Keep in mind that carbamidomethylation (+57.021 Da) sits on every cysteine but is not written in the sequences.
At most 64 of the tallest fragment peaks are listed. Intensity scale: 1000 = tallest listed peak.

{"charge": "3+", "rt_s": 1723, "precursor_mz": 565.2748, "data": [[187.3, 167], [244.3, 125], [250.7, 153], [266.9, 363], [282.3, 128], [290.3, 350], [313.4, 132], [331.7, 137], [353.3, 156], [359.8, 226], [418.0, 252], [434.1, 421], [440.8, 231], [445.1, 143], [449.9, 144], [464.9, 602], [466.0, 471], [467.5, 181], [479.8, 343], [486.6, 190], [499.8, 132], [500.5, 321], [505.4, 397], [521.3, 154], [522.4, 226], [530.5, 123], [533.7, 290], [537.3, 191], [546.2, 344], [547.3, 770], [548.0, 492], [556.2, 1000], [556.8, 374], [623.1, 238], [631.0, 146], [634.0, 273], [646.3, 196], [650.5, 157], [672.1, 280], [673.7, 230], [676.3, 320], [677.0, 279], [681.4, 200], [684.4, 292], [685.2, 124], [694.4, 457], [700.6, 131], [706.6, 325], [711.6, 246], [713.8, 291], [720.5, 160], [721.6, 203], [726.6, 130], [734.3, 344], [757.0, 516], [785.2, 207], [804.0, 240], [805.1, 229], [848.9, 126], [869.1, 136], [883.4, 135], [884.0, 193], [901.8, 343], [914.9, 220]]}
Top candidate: unidentified

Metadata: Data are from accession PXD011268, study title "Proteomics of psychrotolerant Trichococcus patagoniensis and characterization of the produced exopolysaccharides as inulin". Biological source: Trichococcus patagoniensis. Recorded for this sample: strain: DSM 18806T; material: cells; treatment: growth at 0 °C; extract: French press lysate, in-gel tryptic digest; fraction: gel slice b. Cleaved with trypsin. Fragmentation was carried out by CID, with LTQ Orbitrap as the instrument. Fragment tolerance: 0.5 m/z.